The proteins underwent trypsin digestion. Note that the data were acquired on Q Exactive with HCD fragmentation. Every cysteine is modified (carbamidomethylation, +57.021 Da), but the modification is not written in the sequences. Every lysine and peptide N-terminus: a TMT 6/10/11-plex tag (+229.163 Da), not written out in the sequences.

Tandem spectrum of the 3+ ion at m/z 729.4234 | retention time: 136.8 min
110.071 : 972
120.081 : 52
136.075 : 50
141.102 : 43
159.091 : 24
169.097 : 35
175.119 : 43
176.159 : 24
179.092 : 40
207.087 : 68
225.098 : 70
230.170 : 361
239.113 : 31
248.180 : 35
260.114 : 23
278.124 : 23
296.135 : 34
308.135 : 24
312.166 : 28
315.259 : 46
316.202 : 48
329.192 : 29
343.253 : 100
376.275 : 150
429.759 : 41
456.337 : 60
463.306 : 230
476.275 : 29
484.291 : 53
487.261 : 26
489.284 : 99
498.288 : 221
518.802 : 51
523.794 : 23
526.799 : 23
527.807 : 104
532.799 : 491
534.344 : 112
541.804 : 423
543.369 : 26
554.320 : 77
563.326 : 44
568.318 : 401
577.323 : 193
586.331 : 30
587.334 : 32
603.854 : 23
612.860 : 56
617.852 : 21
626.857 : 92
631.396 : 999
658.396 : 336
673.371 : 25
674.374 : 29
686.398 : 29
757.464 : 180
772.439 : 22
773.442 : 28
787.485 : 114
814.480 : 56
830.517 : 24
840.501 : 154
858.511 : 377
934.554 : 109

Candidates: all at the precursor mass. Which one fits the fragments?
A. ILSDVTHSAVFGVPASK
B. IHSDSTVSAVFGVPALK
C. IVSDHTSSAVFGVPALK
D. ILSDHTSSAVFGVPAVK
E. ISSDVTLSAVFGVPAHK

Answer: A, ILSDVTHSAVFGVPASK. Matched b and y ions stand at 17 for A, 2 for B, 2 for C, 5 for D and 2 for E.

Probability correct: 99%
Explained peaks: {"110.071": "imm H", "120.081": "imm F", "141.102": "internal PA-28", "169.097": "internal PA", "207.087": "internal HS-18", "225.098": "internal HS", "230.170": "cleaved tag", "239.113": "internal TH", "278.124": "internal HSA-18", "296.135": "internal HSA", "315.259": "a1", "316.202": "y4^2+", "343.253": "b1", "376.275": "y1", "456.337": "b2", "463.306": "y2", "489.284": "b7-18^2+", "498.288": "b7^2+", "532.799": "b8-18^2+", "534.344": "y3", "541.804": "b8^2+", "543.369": "b3", "568.318": "b9-18^2+", "577.323": "b9^2+", "617.852": "b10-18^2+", "626.857": "b10^2+", "631.396": "y4", "658.396": "b4", "757.464": "b5", "787.485": "y6", "830.517": "a6", "840.501": "b6-18", "858.511": "b6", "934.554": "y7"}
Looks chimeric with: DQLSVLDNGVDIVVGTPGR, 3+, precursor 728.40. Ions: y1 175.119, y3 329.192, y5 487.261, y6 586.331, b4 673.371, b5 772.439